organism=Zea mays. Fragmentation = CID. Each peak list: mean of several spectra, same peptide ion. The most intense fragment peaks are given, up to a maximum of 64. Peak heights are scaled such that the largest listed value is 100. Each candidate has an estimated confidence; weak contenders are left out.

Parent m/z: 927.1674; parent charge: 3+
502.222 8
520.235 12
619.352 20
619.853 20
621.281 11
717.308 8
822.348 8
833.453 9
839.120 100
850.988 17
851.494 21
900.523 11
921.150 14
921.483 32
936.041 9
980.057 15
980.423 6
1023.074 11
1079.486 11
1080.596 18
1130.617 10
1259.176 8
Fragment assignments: 619.35: y12++, 850.99: y17++, 900.52: y18++, 936.04: y19++, 1023.07: y21++, 1130.62: y23++, 839.12: y26+++, 520.24: b5+, 621.28: b6+, 822.35: b8+, 980.42: b10+, 1079.49: b11+, 502.22: b5-H2O+, 717.31: b7-H2O+, 921.15: precursor-H2O+++, 921.48: precursor-NH3+++, 619.85: y12++ isotope, 851.49: y17++ isotope
Match: YTPSATNSSAVPPVAVPPKPTADTILGK
P(correct): 0.90
Next best: -
Molecular formula: C125H203N31O40; Monoisotopic mass: 2778.4804 Da; Explained intensity: 87%; Cleavages seen: 9 of 27; Taxon: Zea mays; Order not fixed by the main ion series: Y1-T2, P3-A5, P12-V16, P17-K28